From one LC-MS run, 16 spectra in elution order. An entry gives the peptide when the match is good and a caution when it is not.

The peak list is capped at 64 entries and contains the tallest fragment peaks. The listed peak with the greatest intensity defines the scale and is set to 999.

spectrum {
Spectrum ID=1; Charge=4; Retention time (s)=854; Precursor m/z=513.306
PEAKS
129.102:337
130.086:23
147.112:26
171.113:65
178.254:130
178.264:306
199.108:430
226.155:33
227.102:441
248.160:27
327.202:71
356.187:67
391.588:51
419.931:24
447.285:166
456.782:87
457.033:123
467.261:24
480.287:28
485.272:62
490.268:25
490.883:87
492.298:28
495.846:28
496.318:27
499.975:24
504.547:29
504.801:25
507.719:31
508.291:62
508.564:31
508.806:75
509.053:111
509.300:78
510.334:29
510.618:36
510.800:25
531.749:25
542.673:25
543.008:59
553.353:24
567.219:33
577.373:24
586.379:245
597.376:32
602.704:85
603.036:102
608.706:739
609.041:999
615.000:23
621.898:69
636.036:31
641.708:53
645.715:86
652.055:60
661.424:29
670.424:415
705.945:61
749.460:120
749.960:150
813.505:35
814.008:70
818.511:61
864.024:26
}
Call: PEPTKSAPAPKKGSKKAVTK - 99%
Fragment annotation:
- y1+, 147.112
- y2+, 248.160
- y8+, 818.511
- y11++, 586.379
- y12++, 621.898
- y13++, 670.424
- y13+++, 447.285
- y14++, 705.945
- y15++, 749.460
- y15+++, 499.975
- y16++, 813.505
- y16+++, 542.673
- y17++, 864.024
- y18+++, 608.706
- y18++++, 456.782
- b2+, 227.102
- b7++, 356.187
- y1-H2O+, 129.102
- y1-NH3+, 130.086
- y11-H2O++, 577.373
- y13-H2O++, 661.424
- a2+, 199.108
- precursor-H2O++++, 508.806
- precursor-NH3++++, 509.053
- AV internal, 171.113
- PK internal, 226.155
- PTK internal, 327.202
- PTKSA internal, 485.272
- y18++++ isotope, 457.033
- precursor-NH3++++ isotope, 509.300
- y18+++ isotope, 609.041
- y15++ isotope, 749.960

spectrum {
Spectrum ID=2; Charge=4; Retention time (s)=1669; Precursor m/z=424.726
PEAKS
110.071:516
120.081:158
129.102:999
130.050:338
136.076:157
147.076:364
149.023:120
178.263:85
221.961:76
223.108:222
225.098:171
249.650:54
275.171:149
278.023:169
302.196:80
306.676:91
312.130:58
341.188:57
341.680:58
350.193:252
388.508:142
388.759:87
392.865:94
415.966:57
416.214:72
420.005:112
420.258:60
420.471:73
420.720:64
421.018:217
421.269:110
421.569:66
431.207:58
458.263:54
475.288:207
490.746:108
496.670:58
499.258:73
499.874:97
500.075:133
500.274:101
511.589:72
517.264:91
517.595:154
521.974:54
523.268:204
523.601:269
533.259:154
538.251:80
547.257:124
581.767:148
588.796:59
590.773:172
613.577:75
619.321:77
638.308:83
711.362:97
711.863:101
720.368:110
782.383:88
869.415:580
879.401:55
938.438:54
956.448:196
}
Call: KSYIRAYDSHSLKQ - 90%
Fragment annotation:
- y1+, 147.076
- y2+, 275.171
- y4+, 475.288
- y5++, 306.676
- y6++, 350.193
- y13+++, 523.268
- b8++, 499.258
- b12++, 711.362
- y1-NH3+, 130.050
- y4-NH3+, 458.263
- y6-H2O++, 341.188
- y6-NH3++, 341.680
- b8-NH3++, 490.746
- precursor-NH3++++, 420.471
- SHS internal, 312.130
- immonium H, 110.071
- immonium Y, 136.076
- precursor-NH3++++ isotope, 420.720
- y13+++ isotope, 523.601
- b12++ isotope, 711.863

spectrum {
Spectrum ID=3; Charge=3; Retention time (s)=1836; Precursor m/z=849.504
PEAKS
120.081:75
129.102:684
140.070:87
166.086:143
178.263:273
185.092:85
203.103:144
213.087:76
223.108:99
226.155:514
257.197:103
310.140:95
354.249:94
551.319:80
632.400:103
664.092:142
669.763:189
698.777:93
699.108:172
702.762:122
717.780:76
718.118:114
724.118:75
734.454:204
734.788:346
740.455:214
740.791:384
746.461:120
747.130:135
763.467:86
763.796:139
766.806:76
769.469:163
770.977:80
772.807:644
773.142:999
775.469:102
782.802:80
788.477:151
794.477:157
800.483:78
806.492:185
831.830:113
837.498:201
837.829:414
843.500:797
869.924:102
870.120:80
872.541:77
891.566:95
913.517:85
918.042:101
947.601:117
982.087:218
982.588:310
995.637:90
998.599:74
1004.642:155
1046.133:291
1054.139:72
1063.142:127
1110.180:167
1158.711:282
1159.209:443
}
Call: ETPKKKKKRFSFKKSFKLSGF - 99%
Fragment annotation:
- y1+, 166.086
- y2+, 223.108
- y3+, 310.140
- y5+, 551.319
- y8+, 913.517
- y15++, 918.042
- y16++, 982.087
- y17++, 1046.133
- y18++, 1110.180
- y18+++, 740.455
- y19++, 1158.711
- y19+++, 772.807
- y20+++, 806.492
- b16++, 998.599
- b2-H2O+, 213.087
- b14-H2O++, 872.541
- b17-NH3++, 1054.139
- a2+, 203.103
- precursor-H2O+++, 843.500
- PKK internal, 354.249
- immonium F, 120.081
- y18+++ isotope, 740.791
- y19+++ isotope, 773.142
- y16++ isotope, 982.588
- y19++ isotope, 1159.209

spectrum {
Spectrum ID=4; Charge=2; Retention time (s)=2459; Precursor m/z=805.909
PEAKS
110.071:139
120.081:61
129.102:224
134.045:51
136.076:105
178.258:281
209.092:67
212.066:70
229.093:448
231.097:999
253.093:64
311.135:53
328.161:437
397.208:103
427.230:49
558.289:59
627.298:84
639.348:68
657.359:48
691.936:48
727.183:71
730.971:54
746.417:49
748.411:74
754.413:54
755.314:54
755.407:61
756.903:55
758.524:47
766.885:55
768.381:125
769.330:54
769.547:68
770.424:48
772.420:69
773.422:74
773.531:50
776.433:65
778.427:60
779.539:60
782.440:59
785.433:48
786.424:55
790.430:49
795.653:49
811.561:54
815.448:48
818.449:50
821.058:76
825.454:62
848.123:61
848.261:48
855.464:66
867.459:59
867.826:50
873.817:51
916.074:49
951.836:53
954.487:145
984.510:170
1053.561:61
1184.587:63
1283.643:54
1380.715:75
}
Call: NNVVSVNKEPVAEPD - 99%
Fragment annotation:
- y1+, 134.045
- y2+, 231.097
- y6+, 627.298
- y11+, 1184.587
- y12+, 1283.643
- b2+, 229.093
- b3+, 328.161
- b4+, 427.230
- b8+, 855.464
- b9+, 984.510
- b13+, 1380.715
- b2-NH3+, 212.066
- b3-NH3+, 311.135
- EPVA internal, 397.208

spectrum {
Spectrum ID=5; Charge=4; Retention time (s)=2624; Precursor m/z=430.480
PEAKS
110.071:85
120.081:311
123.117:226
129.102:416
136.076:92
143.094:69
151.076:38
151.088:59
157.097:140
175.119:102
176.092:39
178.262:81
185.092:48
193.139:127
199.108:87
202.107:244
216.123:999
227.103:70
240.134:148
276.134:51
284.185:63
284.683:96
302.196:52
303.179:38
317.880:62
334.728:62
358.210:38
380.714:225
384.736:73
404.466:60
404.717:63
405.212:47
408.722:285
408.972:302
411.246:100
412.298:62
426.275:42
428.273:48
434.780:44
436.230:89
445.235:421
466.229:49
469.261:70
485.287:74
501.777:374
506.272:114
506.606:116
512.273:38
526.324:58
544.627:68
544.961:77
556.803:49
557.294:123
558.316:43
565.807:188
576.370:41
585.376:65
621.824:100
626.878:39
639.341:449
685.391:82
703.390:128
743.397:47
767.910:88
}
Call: SPEKFQIEANFPRR - 99%
Fragment annotation:
- y1+, 175.119
- y3+, 428.273
- y6++, 380.714
- y7++, 445.235
- y8++, 501.777
- y9++, 565.807
- y10++, 639.341
- y11++, 703.390
- y11+++, 469.261
- y12++, 767.910
- y12+++, 512.273
- y13+++, 544.627
- y13++++, 408.722
- b2+, 185.092
- y3-NH3+, 411.246
- y4-NH3+, 558.316
- y6-NH3+, 743.397
- y7-H2O++, 436.230
- y9-H2O++, 556.803
- y9-NH3++, 557.294
- a2+, 157.097
- EKF internal, 405.212
- immonium F, 120.081
- y13++++ isotope, 408.972
- y13+++ isotope, 544.961

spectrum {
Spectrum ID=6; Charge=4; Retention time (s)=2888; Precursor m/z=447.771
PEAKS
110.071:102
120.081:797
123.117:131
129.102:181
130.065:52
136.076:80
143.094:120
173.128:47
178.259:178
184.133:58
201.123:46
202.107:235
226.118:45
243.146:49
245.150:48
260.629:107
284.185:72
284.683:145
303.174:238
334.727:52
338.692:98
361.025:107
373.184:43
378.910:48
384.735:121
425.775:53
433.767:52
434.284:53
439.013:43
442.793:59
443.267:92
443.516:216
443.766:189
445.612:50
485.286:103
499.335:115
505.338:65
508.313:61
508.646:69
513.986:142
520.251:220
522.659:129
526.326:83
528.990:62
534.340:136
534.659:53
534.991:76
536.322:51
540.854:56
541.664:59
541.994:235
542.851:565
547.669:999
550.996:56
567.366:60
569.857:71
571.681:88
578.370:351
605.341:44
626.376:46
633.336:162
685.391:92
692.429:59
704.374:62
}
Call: FTRDLASIARLRIAKG - 99%
Fragment annotation:
- y8++, 442.793
- y9++, 499.335
- y10++, 542.851
- y11++, 578.370
- y13++, 692.429
- y14+++, 513.986
- y15+++, 547.669
- b4+, 520.251
- b4++, 260.629
- b5+, 633.336
- b6+, 704.374
- b15+++, 571.681
- y8-NH3++, 434.284
- y10-NH3++, 534.340
- y11-NH3++, 569.857
- a5+, 605.341
- precursor-H2O++++, 443.267
- precursor-NH3++++, 443.516
- SI-CO internal, 173.128
- SI internal, 201.123
- TRD internal, 373.184
- immonium F, 120.081
- precursor-NH3++++ isotope, 443.766

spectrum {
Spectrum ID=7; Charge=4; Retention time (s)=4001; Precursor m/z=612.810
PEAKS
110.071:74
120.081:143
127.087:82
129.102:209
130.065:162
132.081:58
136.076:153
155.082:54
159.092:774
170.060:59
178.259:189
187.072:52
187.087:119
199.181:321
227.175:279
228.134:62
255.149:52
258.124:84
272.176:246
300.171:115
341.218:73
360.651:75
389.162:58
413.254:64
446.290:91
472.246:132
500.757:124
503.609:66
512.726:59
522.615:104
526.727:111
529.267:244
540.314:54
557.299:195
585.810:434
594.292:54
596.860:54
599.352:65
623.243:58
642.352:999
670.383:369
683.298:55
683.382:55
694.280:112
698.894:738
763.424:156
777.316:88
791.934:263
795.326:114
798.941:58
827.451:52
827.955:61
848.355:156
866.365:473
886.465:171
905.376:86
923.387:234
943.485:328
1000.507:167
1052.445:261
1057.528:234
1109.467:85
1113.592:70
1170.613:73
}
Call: GPSDHEATAWILINPLRKEDEG - 90%
Fragment annotation:
- y8+, 943.485
- y8++, 472.246
- y9+, 1057.528
- y9++, 529.267
- y10+, 1170.613
- y10++, 585.810
- y11++, 642.352
- y12++, 698.894
- y13++, 791.934
- y14++, 827.451
- b2+, 155.082
- b6+, 623.243
- b7+, 694.280
- b8+, 795.326
- b9+, 866.365
- b10+, 1052.445
- b10++, 526.727
- y2-H2O+, 187.072
- b8-H2O+, 777.316
- b8-H2O++, 389.162
- b9-H2O+, 848.355
- a2+, 127.087
- IL-CO internal, 199.181
- IL internal, 227.175
- IN internal, 228.134
- AW internal, 258.124
- WI-CO internal, 272.176
- WI internal, 300.171
- LIN internal, 341.218
- WIL internal, 413.254
- immonium H, 110.071
- immonium W, 159.092
- y14++ isotope, 827.955

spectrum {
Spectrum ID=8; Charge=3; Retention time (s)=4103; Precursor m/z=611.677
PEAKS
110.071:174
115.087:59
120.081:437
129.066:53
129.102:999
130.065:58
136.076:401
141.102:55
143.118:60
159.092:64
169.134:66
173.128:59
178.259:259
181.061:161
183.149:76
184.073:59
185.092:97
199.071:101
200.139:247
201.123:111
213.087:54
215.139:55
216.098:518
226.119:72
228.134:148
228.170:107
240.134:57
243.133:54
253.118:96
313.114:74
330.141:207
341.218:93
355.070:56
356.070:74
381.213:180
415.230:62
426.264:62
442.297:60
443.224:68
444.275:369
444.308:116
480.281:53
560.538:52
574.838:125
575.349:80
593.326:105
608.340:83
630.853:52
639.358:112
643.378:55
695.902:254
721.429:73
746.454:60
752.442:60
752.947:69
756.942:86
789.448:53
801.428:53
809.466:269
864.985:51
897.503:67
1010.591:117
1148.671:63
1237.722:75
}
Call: SQNILEGEKLLQVKFS - 99%
Fragment annotation:
- y2+, 253.118
- y3+, 381.213
- y4+, 480.281
- y5+, 608.340
- y6+, 721.429
- y10+, 1148.671
- y10++, 574.838
- y11++, 639.358
- y12++, 695.902
- y13++, 752.442
- y14++, 809.466
- b2+, 216.098
- b3+, 330.141
- b4+, 443.224
- y15-NH3++, 864.985
- b2-NH3+, 199.071
- b3-NH3+, 313.114
- a4+, 415.230
- NIL internal, 341.218
- immonium F, 120.081
- y13++ isotope, 752.947

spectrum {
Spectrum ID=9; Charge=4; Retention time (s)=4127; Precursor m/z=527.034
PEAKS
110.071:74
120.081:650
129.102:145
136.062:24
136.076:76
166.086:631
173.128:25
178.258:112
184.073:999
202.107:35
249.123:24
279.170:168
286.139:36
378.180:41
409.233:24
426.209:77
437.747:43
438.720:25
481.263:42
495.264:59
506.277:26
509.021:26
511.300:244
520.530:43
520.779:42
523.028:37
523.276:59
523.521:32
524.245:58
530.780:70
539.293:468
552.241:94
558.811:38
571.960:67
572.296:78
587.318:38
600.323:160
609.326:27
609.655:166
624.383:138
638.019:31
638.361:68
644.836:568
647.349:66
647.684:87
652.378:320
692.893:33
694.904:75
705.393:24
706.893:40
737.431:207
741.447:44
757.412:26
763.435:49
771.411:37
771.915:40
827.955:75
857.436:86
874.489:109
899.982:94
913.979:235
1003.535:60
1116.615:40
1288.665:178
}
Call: GDIEHPRAIALDPRDGILF - 99%
Fragment annotation:
- y1+, 166.086
- y2+, 279.170
- y7++, 409.233
- y10++, 558.811
- b3+, 286.139
- b5+, 552.241
- b8++, 438.720
- b9++, 495.264
- b10++, 530.780
- b11++, 587.318
- b12+, 1288.665
- b12++, 644.836
- b14++, 771.411
- b16++, 857.436
- b16+++, 571.960
- b17++, 913.979
- b17+++, 609.655
- b18+++, 647.349
- a5+, 524.245
- PRDG internal, 426.209
- PRDGI internal, 539.293
- PRDGIL internal, 652.378
- immonium H, 110.071
- immonium F, 120.081
- b16+++ isotope, 572.296
- b18+++ isotope, 647.684
- b14++ isotope, 771.915

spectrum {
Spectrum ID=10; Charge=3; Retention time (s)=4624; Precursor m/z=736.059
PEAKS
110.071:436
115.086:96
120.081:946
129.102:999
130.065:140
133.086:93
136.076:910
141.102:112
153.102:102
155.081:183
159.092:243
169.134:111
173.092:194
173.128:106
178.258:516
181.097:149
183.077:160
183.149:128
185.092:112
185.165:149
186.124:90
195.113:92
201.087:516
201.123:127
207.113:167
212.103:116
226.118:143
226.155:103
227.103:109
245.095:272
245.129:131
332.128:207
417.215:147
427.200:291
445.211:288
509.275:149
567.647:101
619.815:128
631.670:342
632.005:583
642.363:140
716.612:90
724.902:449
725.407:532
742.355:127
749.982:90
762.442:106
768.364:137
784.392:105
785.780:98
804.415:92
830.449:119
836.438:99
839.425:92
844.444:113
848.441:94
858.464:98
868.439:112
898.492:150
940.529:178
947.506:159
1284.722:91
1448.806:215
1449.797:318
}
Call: EAIPM(+15.99)SIPPEVKFNKPFVF - 60%
Fragment annotation:
- y4+, 509.275
- y7+, 898.492
- y12+, 1448.806
- y12++, 724.902
- y16+++, 631.670
- b2+, 201.087
- b2-H2O+, 183.077
- a2+, 173.092
- PM(+15.99)S internal, 332.128
- IPM(+15.99)S internal, 445.211
- immonium F, 120.081
- y16+++ isotope, 632.005
- y12++ isotope, 725.407
- y12+ isotope, 1449.797

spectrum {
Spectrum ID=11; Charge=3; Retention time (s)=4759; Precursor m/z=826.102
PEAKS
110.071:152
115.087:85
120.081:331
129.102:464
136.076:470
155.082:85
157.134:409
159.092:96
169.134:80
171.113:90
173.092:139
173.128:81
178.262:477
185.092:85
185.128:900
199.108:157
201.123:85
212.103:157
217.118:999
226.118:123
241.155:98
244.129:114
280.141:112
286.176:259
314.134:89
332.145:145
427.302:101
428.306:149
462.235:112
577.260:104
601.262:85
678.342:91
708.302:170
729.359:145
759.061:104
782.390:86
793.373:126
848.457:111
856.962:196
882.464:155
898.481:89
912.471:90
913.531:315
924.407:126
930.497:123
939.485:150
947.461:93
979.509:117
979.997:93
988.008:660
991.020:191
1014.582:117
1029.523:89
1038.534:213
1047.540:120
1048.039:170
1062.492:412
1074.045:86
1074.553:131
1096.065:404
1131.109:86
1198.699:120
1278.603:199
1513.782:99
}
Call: IATPNGVLRIYPGSLMDKAFDPT - 90%
Fragment annotation:
- y2+, 217.118
- y3+, 332.145
- y6+, 678.342
- y7+, 793.373
- y8+, 924.407
- y12+, 1278.603
- y16++, 912.471
- y19++, 1047.540
- y20++, 1096.065
- b2+, 185.128
- b3+, 286.176
- b11+, 1198.699
- y2-H2O+, 199.108
- y3-H2O+, 314.134
- y19-H2O++, 1038.534
- a2+, 157.134
- PG internal, 155.082
- AT internal, 173.092
- SL-CO internal, 173.128
- SL internal, 201.123
- PN internal, 212.103
- DK internal, 244.129
- DKAF internal, 462.235
- PGSLMD internal, 601.262
- immonium F, 120.081
- immonium Y, 136.076
- y19++ isotope, 1048.039

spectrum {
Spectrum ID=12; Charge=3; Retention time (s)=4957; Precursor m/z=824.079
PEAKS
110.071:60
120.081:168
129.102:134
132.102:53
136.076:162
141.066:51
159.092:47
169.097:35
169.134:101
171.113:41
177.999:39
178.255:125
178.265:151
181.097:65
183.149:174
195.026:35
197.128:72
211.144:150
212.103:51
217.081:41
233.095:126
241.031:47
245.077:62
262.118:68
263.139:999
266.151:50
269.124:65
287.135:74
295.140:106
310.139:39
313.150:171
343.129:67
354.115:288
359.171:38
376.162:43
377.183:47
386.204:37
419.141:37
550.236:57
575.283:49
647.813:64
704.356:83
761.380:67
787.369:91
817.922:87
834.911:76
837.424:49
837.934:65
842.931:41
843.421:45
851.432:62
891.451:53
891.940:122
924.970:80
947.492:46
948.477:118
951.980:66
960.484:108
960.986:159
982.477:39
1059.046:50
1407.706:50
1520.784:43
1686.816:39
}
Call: LPPDWKVSHEFAINFNPTNPF - 90%
Fragment annotation:
- y2+, 263.139
- y3+, 377.183
- y5+, 575.283
- b2+, 211.144
- b12+, 1407.706
- b12++, 704.356
- b13+, 1520.784
- b14++, 817.922
- b15++, 891.451
- b16++, 948.477
- y3-H2O+, 359.171
- a2+, 183.149
- NPT-H2O internal, 295.140
- PPD internal, 310.139
- NPT internal, 313.150
- NFN internal, 376.162
- immonium H, 110.071
- immonium F, 120.081
- immonium W, 159.092

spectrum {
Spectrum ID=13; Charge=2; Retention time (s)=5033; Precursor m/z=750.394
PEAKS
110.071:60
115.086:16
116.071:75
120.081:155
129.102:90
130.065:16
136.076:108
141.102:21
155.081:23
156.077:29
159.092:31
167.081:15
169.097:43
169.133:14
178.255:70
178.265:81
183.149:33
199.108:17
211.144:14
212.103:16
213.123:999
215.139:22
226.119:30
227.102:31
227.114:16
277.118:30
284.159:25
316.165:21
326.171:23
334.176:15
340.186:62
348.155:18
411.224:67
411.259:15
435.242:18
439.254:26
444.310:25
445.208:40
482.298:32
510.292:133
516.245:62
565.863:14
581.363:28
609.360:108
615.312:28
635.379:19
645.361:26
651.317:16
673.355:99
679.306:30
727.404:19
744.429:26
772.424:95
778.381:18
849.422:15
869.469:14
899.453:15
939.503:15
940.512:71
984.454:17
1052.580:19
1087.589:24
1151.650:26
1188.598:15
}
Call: VPEIAVYPAFEAPP - 99%
Fragment annotation:
- y1+, 116.071
- y2+, 213.123
- y3+, 284.159
- b3+, 326.171
- b4+, 439.254
- b5+, 510.292
- b6+, 609.360
- b7+, 772.424
- b8+, 869.469
- b9+, 940.512
- b10+, 1087.589
- a2+, 169.133
- a4+, 411.259
- a5+, 482.298
- a6+, 581.363
- a7+, 744.429
- PA-CO internal, 141.102
- PA internal, 169.097
- PE-CO internal, 199.108
- PE internal, 227.102
- FE internal, 277.118
- PAF internal, 316.165
- AVY internal, 334.176
- PEI internal, 340.186
- AFE internal, 348.155
- PEIA internal, 411.224
- PAFE internal, 445.208
- PAFEA internal, 516.245
- PEIAVY internal, 673.355
- immonium F, 120.081
- immonium Y, 136.076

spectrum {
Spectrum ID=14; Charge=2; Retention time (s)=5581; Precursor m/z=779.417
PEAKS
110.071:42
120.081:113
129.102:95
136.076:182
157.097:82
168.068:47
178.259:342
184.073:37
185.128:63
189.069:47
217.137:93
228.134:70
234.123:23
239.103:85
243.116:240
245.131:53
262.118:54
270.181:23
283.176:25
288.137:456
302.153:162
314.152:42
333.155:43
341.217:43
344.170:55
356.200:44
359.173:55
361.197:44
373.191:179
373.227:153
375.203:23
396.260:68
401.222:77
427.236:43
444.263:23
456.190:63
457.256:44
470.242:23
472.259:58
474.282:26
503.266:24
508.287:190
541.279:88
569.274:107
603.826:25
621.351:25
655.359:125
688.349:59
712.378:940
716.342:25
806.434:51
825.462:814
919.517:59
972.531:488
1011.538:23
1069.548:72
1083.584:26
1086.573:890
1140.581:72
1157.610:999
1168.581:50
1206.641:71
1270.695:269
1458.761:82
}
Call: VGMLANFLGFRIYG - 99%
Fragment annotation:
- y2+, 239.103
- y4+, 508.287
- y5+, 655.359
- y6+, 712.378
- y7+, 825.462
- y8+, 972.531
- y9+, 1086.573
- y10+, 1157.610
- y11+, 1270.695
- y13+, 1458.761
- b2+, 157.097
- b3+, 288.137
- b4+, 401.222
- b5+, 472.259
- b11+, 1206.641
- b11++, 603.826
- y9-NH3+, 1069.548
- y10-NH3+, 1140.581
- b6-NH3+, 569.274
- b7-NH3+, 716.342
- a2+, 129.102
- a4+, 373.227
- a5+, 444.263
- LA internal, 185.128
- GM internal, 189.069
- ML-CO internal, 217.137
- NF-CO internal, 234.123
- ML internal, 245.131
- NF internal, 262.118
- GML internal, 302.153
- ANF internal, 333.155
- GFR internal, 361.197
- GMLA internal, 373.191
- NFL internal, 375.203
- LGFR internal, 474.282
- immonium F, 120.081
- immonium Y, 136.076

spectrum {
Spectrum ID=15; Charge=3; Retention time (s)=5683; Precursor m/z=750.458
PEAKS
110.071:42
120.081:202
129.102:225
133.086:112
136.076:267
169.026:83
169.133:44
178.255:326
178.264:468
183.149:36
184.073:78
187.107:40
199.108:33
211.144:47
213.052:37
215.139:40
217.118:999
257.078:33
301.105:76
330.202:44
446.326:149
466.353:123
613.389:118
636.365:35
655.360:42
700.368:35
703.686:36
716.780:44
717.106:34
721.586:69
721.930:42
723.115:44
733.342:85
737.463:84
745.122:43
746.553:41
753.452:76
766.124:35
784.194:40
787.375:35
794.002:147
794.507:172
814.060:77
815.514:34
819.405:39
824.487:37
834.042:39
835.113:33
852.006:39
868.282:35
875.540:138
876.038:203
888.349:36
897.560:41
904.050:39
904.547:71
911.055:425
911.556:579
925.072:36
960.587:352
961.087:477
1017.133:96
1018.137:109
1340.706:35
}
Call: IPVKSDIAPVARLLIYAVLPT - 90%
Fragment annotation:
- y2+, 217.118
- y3+, 330.202
- b2+, 211.144
- b7+, 753.452
- b8+, 824.487
- b14++, 737.463
- b15++, 794.002
- b16++, 875.540
- b17++, 911.055
- b18++, 960.587
- b19++, 1017.133
- y2-H2O+, 199.108
- a2+, 183.149
- immonium Y, 136.076
- b15++ isotope, 794.507
- b16++ isotope, 876.038
- b17++ isotope, 911.556
- b18++ isotope, 961.087

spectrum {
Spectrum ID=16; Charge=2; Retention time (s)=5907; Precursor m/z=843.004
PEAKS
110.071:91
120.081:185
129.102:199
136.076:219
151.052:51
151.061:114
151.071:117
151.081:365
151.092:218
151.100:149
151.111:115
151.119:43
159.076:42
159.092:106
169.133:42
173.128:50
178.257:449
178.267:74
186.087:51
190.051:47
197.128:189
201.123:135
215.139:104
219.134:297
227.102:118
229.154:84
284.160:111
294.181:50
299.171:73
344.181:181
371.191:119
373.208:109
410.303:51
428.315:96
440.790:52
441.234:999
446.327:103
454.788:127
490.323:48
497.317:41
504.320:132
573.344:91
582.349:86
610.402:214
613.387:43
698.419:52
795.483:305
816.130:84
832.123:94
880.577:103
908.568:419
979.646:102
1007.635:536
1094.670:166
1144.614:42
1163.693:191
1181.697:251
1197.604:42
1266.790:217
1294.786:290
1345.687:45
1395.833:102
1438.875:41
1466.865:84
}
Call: LNRLIGQIVSSITASL - 99%
Fragment annotation:
- y2+, 219.134
- b4+, 497.317
- b5+, 610.402
- b7+, 795.483
- b8+, 908.568
- b8++, 454.788
- b9+, 1007.635
- b9++, 504.320
- b10+, 1094.670
- b11+, 1181.697
- b12+, 1294.786
- b13+, 1395.833
- b13++, 698.419
- b14+, 1466.865
- y2-H2O+, 201.123
- y4-H2O+, 373.208
- b11-H2O+, 1163.693
- b11-H2O++, 582.349
- a8+, 880.577
- a9+, 979.646
- a12+, 1266.790
- a14+, 1438.875
- IGQ internal, 299.171

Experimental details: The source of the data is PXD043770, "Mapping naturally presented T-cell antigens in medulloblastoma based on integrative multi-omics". Organism of origin: Homo sapiens. Conditions of this sample: material: brain tumor tissue; clinical group: medulloblastoma; extract: HLA class II immunoprecipitation (Tü39 and L243). The peptides were analyzed without enzymatic digestion. Fragmentation: HCD; instrument: Orbitrap Fusion Lumos.